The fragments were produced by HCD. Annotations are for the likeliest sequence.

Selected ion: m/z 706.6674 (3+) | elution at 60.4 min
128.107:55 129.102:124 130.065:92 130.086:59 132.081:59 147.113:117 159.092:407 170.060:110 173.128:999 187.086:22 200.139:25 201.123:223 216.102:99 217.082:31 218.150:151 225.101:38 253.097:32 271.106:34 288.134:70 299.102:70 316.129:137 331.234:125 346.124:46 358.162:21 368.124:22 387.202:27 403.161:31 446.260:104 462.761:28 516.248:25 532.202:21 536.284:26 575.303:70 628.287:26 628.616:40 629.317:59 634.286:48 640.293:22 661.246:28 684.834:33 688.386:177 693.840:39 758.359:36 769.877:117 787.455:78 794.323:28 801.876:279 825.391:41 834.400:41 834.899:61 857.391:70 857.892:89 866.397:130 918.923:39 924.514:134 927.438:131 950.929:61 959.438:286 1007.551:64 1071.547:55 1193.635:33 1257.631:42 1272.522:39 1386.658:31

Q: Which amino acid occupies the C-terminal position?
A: Lysine (K)

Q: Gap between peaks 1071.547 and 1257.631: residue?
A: Measured gap 186.084 versus residue mass 186.079: a match to tryptophan (W).

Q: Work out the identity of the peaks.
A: 129.10 -> y1-H2O+, 130.09 -> y1-NH3+, 147.11 -> y1+, 159.09 -> Imm-W, 173.13 -> a2+, 200.14 -> y2-H2O+, 201.12 -> b2+, 217.08 -> internal ES, 218.15 -> y2+, 288.13 -> internal WE-CO, 316.13 -> internal WE, 331.23 -> y3+, 346.12 -> internal ESE, 358.16 -> internal LED, 387.20 -> b3+, 403.16 -> internal WES, 446.26 -> y4+, 462.76 -> y8++, 516.25 -> b4+, 532.20 -> internal WESE, 536.28 -> y9++, 575.30 -> y5+, 629.32 -> y10++, 684.83 -> y11-H2O++, 688.39 -> y6+, 693.84 -> y11++, 758.36 -> y12++, 769.88 -> y13-CH4SO++, 787.46 -> y7+, 801.88 -> y13++, 834.40 -> y14-CH4SO++, 834.90 -> y14-CH4SO++ isotope, 857.39 -> y14-H2O++, 857.89 -> y14-NH3++, 866.40 -> y14++, 924.51 -> y8+, 927.44 -> y15-CH4SO++, 950.93 -> b15++, 959.44 -> y15++, 1007.55 -> y9-CH4SO+, 1071.55 -> y9+, 1193.64 -> y10-CH4SO+, 1257.63 -> y10+

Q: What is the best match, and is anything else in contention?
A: TVWESEEWM[Oxidation]HVLEDIAK
Conf.: 0.99
Runners-up: none in contention

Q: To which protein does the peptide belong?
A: COMM domain-containing protein 8 (COMMD8, Q9NX08), residues 44 to 60.